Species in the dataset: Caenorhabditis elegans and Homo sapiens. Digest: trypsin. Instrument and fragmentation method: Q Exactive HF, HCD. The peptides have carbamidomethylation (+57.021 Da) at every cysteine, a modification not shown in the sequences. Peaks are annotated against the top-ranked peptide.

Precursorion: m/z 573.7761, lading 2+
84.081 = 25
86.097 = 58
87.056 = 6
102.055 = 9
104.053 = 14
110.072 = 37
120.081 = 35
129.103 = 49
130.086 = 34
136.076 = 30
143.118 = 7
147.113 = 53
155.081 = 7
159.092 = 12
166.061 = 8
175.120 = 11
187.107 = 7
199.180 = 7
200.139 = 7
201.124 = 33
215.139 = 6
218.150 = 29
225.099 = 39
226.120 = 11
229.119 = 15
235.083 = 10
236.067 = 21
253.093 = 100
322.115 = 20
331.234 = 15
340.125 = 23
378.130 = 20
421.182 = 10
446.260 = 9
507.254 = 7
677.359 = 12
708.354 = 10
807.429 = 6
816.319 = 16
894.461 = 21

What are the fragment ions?
y1 = 147.11; y2 = 218.15; y3 = 331.23; y4 = 446.26; y6 = 708.35; y7 = 807.43; y8 = 894.46; b2 = 253.09; b3 = 340.13; b7 = 816.32; y1-H2O = 129.10; y1-NH3 = 130.09; y2-H2O = 200.14; y2-NH3 = 201.12; y9-H2O^2+ = 507.25; b2-H2O = 235.08; b3-H2O = 322.12; b4-H2O = 421.18; a2 = 225.10; int. SV = 187.11; int. DL = 229.12; int. FDD = 378.13; K-NH3 immonium = 84.08; L/I immonium = 86.10; H immonium = 110.07; F immonium = 120.08

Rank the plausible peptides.
DHSVFDDLAK, probability 0.99

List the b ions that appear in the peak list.
b2, b3 and b7.

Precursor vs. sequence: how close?
Theoretical m/z 573.7749; mass error +2.0 ppm.

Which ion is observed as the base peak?
m/z: 253.093 | Ion: b2 | Description: the first 2 residues (DH), charge 1+